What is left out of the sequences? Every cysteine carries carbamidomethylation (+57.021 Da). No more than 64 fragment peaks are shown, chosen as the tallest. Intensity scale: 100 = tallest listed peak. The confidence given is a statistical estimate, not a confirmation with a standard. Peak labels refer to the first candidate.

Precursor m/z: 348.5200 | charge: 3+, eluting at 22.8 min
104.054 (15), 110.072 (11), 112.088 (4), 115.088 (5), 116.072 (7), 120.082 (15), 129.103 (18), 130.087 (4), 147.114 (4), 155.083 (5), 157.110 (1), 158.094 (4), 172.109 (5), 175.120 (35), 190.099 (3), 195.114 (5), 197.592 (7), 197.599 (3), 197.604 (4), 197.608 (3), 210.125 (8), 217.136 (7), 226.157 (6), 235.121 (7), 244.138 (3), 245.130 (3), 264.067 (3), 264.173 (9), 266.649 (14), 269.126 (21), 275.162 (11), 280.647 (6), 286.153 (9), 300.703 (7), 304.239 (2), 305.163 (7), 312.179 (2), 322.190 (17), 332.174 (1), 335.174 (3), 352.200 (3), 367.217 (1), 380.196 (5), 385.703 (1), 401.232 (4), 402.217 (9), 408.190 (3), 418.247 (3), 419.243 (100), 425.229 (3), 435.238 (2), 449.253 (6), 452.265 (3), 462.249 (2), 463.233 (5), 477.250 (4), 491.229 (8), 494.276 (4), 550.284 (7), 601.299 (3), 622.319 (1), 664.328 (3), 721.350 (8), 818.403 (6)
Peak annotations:
104.054 imm(M)
112.088 imm(R-NH3)
120.082 imm(F)
155.083 internal-PG
157.110 y1-H2O
158.094 y1-NH3
175.120 y1
210.125 y3++
217.136 internal-PF-CO
226.157 b2
245.130 internal-PF
269.126 internal-PGN
305.163 y2-NH3
322.190 y2
401.232 y3-H2O
402.217 y3-NH3
419.243 y3
477.250 b5-NH3
494.276 b5
550.284 y4
664.328 y5
721.350 y6
818.403 y7
Sequence: PKPGNMPFR
Estimated confidence: 90%
Calculated monoisotopic mass: 1042.5382 Da
Intensity explained: 59%
Cleavages seen: 7 of 8
Source protein: Mastermind-like protein 1 (MAML1, Q92585)
Protein's organism: Homo sapiens

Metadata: Taxonomy: Homo sapiens. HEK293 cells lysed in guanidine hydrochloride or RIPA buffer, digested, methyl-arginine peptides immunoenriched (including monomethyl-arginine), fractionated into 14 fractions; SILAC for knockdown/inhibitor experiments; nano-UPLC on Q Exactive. Conditions of this sample: strain: HEK293; material: cells; fraction: 04. Digest: trypsin. Note that fragmentation was by HCD.